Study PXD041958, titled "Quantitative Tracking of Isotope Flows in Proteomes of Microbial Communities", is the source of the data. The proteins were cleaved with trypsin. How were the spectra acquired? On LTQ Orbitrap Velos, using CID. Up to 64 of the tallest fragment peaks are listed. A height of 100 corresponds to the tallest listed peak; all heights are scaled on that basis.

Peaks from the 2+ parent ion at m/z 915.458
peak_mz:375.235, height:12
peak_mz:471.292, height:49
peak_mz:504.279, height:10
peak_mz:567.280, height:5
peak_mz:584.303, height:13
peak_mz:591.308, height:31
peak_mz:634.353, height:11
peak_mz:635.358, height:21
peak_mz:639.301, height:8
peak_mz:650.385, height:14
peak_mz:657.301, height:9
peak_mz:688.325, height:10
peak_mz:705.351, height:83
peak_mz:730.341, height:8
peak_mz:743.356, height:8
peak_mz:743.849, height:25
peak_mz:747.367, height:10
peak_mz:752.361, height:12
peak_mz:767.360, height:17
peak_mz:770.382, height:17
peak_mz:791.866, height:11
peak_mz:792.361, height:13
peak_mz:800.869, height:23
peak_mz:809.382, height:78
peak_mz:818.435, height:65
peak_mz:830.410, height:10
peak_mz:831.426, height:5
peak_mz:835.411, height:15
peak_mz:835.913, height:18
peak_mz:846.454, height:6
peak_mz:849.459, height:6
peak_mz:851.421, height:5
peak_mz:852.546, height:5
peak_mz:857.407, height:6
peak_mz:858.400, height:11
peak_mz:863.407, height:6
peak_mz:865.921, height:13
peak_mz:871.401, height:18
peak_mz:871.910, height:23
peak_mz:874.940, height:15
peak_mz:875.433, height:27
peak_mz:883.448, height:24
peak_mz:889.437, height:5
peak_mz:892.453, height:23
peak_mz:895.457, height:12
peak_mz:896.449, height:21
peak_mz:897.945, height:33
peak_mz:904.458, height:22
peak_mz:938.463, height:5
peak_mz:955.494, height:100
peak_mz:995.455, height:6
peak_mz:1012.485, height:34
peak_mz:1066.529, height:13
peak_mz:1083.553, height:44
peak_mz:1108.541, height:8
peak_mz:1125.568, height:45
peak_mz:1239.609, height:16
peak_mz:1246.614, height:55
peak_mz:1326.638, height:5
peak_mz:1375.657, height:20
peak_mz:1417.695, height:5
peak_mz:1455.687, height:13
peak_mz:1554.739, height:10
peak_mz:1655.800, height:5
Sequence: VLNQEYQHLNSEVTR, probability 99%
Chemical formula: C78H124N24O27
Bond coverage: 14 of 14
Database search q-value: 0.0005
Ions assigned: 375.235 -> y3, 504.279 -> y4, 567.280 -> b5-NH3, 584.303 -> b5, 591.308 -> y5, 705.351 -> y6, 730.341 -> b6-NH3, 743.356 -> y12-H2O++, 743.849 -> y12-NH3++, 747.367 -> b6, 752.361 -> y12++, 800.869 -> y13-NH3++, 809.382 -> y13++, 818.435 -> y7, 857.407 -> b7-H2O, 858.400 -> b7-NH3, 865.921 -> y14++, 938.463 -> y8-NH3, 955.494 -> y8, 995.455 -> b8-NH3, 1012.485 -> b8, 1066.529 -> y9-NH3, 1083.553 -> y9, 1108.541 -> b9-NH3, 1125.568 -> b9, 1239.609 -> b10, 1246.614 -> y10, 1326.638 -> b11, 1375.657 -> y11, 1455.687 -> b12, 1554.739 -> b13, 1655.800 -> b14